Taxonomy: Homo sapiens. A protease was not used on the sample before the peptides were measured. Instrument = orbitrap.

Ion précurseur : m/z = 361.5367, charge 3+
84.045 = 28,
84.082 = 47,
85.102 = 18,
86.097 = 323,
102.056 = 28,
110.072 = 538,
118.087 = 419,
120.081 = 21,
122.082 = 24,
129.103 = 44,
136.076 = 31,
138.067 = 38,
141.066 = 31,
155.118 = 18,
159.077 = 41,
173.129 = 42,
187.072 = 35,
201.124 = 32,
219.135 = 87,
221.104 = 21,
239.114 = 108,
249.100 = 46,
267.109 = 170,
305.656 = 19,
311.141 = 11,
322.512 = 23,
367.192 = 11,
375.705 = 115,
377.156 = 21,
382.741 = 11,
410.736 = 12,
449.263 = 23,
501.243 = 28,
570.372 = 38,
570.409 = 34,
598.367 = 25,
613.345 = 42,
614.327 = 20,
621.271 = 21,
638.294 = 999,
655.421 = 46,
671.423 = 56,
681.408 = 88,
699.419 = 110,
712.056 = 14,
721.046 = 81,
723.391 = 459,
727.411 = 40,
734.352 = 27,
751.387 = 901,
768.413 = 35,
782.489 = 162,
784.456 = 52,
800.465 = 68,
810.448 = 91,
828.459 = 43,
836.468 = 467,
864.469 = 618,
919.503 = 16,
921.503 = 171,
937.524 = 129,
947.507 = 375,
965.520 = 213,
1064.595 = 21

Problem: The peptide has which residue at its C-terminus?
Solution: V, valine.

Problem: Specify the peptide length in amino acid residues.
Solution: A total of 9 residues.

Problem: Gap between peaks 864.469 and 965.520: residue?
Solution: The gap amounts to 101.051; the matching residue is threonine (T) at residue mass 101.048.

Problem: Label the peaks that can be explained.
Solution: 84.045 E-H2O immonium | 86.097 L/I immonium | 102.056 E immonium | 110.072 H immonium | 118.087 y1 | 201.124 y2-H2O | 219.135 y2 | 239.114 a2 | 249.100 b2-H2O | 267.109 b2 | 311.141 b5-NH3++ | 367.192 b6-H2O++ | 377.156 b3-H2O | 501.243 internal EQSR | 621.271 b5-NH3 | 723.391 a6 | 751.387 b6 | 864.469 b7 | 937.524 a8 | 947.507 b8-H2O | 965.520 b8

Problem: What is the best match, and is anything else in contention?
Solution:
* HEQSRIITV (99%)

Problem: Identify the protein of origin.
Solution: Platelet-activating factor acetylhydrolase 2, cytoplasmic (PAFAH2, Q99487), residues 301 to 309.

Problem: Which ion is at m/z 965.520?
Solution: The peak at m/z 965.520 is assigned to b8, which represents the first 8 residues (HEQSRIIT), charge 1+.

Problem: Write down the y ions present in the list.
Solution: y1 and y2.

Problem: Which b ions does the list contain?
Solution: b2, b6, b7 and b8.